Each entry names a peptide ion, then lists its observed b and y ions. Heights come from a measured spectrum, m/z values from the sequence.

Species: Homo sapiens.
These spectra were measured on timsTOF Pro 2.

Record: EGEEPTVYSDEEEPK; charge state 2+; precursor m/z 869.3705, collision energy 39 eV
244.166 970 y2
316.114 999 b3
373.208 451 y3
445.157 615 b4
643.257 624 b6
742.325 384 b7
746.320 451 y6
833.352 547 y7
905.389 279 b8
996.416 663 y8
1095.484 596 y9
1196.532 778 y10
1293.584 86 y11
1494.575 471 b13

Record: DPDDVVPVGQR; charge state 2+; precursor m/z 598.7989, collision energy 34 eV
328.114 452 b3
443.141 999 b4
542.209 701 b5
556.320 844 y5
655.389 939 y6
754.457 357 y7
869.484 274 y8
894.420 630 b9
984.511 619 y9

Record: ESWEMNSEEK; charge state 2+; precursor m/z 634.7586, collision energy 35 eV
276.155 329 y2
403.161 227 b3
405.198 248 y3
492.230 501 y4
532.204 192 b4
606.273 833 y5
663.244 122 b5
737.313 999 y6
777.287 192 b6
866.356 897 y7
1052.435 352 y8
1122.404 143 b9
1139.467 99 y9